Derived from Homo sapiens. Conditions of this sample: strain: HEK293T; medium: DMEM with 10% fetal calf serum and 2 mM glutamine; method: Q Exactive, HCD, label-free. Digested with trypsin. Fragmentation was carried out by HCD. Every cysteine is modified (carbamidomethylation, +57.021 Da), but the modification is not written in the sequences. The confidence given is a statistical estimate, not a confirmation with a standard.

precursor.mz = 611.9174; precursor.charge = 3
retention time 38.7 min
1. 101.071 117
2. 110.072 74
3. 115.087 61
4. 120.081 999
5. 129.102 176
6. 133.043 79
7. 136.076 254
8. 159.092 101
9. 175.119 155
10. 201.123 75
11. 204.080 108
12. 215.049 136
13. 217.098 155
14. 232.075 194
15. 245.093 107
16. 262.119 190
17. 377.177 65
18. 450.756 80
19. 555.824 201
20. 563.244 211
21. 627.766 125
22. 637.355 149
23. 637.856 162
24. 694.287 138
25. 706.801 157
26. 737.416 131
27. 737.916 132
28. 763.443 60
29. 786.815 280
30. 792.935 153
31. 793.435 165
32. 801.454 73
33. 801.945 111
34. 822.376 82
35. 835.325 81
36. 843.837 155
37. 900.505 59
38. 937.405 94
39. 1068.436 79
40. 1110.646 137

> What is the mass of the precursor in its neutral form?
Result 1832.730 Da; calc: (m/z − 1.00728) × 3.

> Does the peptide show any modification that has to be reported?
No.

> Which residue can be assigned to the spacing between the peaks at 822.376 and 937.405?
With a residue mass of 115.027, aspartate (D) matches the gap of 115.029.

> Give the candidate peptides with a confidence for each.
FNCGTWMDKMGESDR [99%]

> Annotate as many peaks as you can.
120.08 -> F immonium | 786.82 -> y13++ | 563.24 -> y5 | 262.12 -> b2 | 706.80 -> y12++ | 843.84 -> y14++ | 175.12 -> y1 | 694.29 -> y6 | 627.77 -> y10++ | 245.09 -> b2-NH3 | 159.09 -> W immonium | 937.41 -> y8 | 822.38 -> y7 | 835.33 -> y14-NH3++ | 1068.44 -> y9 | 133.04 -> C(cam) immonium | 377.18 -> y3

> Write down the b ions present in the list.
b2.

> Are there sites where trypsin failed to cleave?
1 missed, following K9.

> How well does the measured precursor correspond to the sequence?
The expected m/z is 611.9166, making the error +1.3 ppm.